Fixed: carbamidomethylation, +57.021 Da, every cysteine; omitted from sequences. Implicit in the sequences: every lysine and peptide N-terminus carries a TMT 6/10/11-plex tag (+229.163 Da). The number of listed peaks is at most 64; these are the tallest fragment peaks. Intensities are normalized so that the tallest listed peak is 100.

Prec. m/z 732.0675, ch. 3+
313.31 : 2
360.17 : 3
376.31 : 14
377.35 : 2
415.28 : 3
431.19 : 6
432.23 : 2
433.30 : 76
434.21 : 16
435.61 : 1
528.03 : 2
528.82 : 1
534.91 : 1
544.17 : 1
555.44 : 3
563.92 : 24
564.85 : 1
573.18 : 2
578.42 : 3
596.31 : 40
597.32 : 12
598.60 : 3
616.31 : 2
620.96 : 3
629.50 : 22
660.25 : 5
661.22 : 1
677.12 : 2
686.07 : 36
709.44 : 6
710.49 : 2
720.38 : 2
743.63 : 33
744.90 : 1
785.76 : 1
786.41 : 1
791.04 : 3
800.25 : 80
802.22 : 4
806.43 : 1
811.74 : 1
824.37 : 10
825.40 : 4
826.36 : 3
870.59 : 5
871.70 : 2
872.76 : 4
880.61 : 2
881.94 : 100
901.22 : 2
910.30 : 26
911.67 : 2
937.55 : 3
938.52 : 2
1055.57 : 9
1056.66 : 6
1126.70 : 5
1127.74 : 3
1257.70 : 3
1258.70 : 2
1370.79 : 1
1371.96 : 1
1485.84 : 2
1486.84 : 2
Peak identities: 376.31 y1 +K | 433.30 y2 +G | 596.31 y3 +Y | 709.44 y4 +L | 824.37 y5 +D | 937.55 y6 +L | 660.25 b4 | 870.59 b6 +PL | 1055.57 b8 +GQ | 1126.70 b9 +A | 563.92 b9^2 | 1257.70 b10 +M | 629.50 b10^2 | 686.07 b11^2 +L | 743.63 b12^2 +D | 800.25 b13^2 +L | 881.94 b14^2 +Y | 910.30 b15^2 +G | 415.28 y2-H2O | 578.42 y3-H2O | 791.04 b13-H2O^2 | 377.35 y1+i | 434.21 y2+i | 597.32 y3+i | 661.22 b4+i | 710.49 y4+i | 825.40 y5+i | 871.70 b6+i | 938.52 y6+i | 1056.66 b8+i | 1127.74 b9+i | 1258.70 b10+i
Proposed peptide: IDDSPLGQAMLDLYGK (high)
Elemental formula: C92[13C]8H162N20[15N]2O30S
Theoretical neutral mass: 2193.1757 Da
Matched intensity: 89%
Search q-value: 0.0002
Protein: 5'-3' exoribonuclease 2 (PAPYR_5818, A0ABQ8UNX3)
Residues: 1005-1020
Species: Paratrimastix pyriformis
Residues whose order the peaks leave open: I1-S4, P5-L6, G7-Q8

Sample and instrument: The sample comes from Paratrimastix pyriformis. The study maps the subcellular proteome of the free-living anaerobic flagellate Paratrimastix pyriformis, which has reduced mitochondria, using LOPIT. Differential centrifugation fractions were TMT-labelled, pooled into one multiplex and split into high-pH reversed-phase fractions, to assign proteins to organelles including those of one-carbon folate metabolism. Enzyme used for proteolysis: trypsin. Instrument used: Orbitrap Fusion. Fragmentation used: CID. The fragment scans are low resolution (about ±0.5 m/z).